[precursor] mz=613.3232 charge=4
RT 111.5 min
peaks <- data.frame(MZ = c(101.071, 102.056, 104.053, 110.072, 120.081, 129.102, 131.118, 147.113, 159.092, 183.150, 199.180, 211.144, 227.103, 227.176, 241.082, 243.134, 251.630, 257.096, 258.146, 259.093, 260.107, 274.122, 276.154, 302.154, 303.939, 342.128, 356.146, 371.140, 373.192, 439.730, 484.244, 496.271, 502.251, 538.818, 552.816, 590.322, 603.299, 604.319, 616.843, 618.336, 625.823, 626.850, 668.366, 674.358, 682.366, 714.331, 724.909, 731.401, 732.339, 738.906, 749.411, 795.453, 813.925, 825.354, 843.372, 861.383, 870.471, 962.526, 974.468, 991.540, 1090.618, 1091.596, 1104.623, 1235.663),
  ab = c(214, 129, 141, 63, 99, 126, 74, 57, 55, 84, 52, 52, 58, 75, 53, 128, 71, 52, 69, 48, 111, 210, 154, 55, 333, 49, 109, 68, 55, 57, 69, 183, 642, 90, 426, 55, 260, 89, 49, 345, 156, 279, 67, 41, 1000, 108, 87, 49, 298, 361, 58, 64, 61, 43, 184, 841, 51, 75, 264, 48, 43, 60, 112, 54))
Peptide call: IC(+57.02)KPLHELIMQLLEETPEEK (very strong)
PTMs: carbamidomethylation on C2
Chemical formula: C108H180N26O34S2
Calculated monoisotopic mass: 2449.2597 Da
Precursor mass error: +1.6 ppm
Bond coverage: 14 of 19
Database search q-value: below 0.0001
Source protein: Platelet-activating factor acetylhydrolase IB subunit alpha2 (Pafah1b2, Q61206)
Location: 205-224
Residues the ladder does not order: I1-C2, K3-H6, P17-E18
Identified fragments:
ion	m/z
y1	147.113
y2	276.154
y4	502.251
y4(2+)	251.630
y5	603.299
y5(2+)	302.154
y6	732.339
y7	861.383
y8	974.468
b2	274.122
b6	749.411
b7(2+)	439.730
b8	991.540
b8(2+)	496.271
b9	1104.623
b9(2+)	552.816
b10	1235.663
b10(2+)	618.336
b11(2+)	682.366
b12(2+)	738.906
b13(2+)	795.453
y1-H2O	129.102
y2-H2O	258.146
y4-H2O	484.244
y6-H2O	714.331
y7-H2O	843.372
b6-H2O	731.401
PL-CO internal	183.150
LI-CO internal	199.180
PL internal	211.144
PE internal	227.103
LI internal	227.176
EE-H2O internal	241.082
EL internal	243.134
EE internal	259.093
MQ internal	260.107
PEE internal	356.146
IMQ internal	373.192
imm Q	101.071
imm E	102.056
imm M	104.053
imm H	110.072

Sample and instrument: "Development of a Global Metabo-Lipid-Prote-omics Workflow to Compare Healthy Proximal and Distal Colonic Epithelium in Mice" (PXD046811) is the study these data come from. This one is from Mus musculus. Experimental condition: genotype: wild type; health: healthy. Protease: trypsin. Fragmentation: HCD; instrument: Q Exactive HF-X.